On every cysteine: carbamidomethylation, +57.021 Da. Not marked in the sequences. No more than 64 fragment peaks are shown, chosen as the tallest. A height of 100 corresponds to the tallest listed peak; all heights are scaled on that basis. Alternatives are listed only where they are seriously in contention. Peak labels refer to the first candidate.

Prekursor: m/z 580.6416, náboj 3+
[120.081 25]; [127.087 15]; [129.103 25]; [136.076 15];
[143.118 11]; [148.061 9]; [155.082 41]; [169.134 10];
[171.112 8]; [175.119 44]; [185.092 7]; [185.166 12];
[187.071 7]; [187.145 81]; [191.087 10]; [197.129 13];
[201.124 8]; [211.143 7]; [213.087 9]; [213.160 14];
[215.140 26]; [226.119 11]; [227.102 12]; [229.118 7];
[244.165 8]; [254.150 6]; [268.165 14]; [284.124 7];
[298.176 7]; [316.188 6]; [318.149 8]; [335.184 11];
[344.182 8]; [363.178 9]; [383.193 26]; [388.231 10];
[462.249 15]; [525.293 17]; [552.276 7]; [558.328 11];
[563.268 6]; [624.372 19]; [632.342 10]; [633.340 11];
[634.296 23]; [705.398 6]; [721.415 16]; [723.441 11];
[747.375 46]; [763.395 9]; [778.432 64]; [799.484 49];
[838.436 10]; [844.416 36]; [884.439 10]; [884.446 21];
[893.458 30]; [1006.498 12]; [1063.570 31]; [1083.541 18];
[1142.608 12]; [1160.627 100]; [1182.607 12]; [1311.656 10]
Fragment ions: 175.12 y1 +R, 462.25 y4 +GMV, 634.30 y6 +GD, 747.38 y7 +L, 884.44 y8 +H, 1083.54 y10 +AQ, 1182.61 y11 +V, 1311.66 y12 +E, 763.40 y14++ +TL, 215.14 b2 +TL, 316.19 b3 +T, 197.13 b2-H2O, 298.18 b3-H2O, 187.15 a2, 344.18 int(TLE)
Hits:
1) TLTLEVAQHLGDGMVR	firm, 99%
Chemical formula: C74H126N22O24S
Precursor error: -0.4 ppm
Bond coverage: 10 of 15
Source protein: ATP synthase subunit beta (atpD, A0ABY3YZ45)
Protein positions: 53-68
Organism: Streptomyces rimosus
Precursor neutral mass: 1738.903 Da

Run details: The sample material stems from Streptomyces rimosus subsp. rimosus. Conditions of this sample: material: cells. Enzyme used for proteolysis: trypsin. Spectra from Q Exactive HF. Processing: isotope clusters collapsed and converted to charge 1; other peaks left as measured.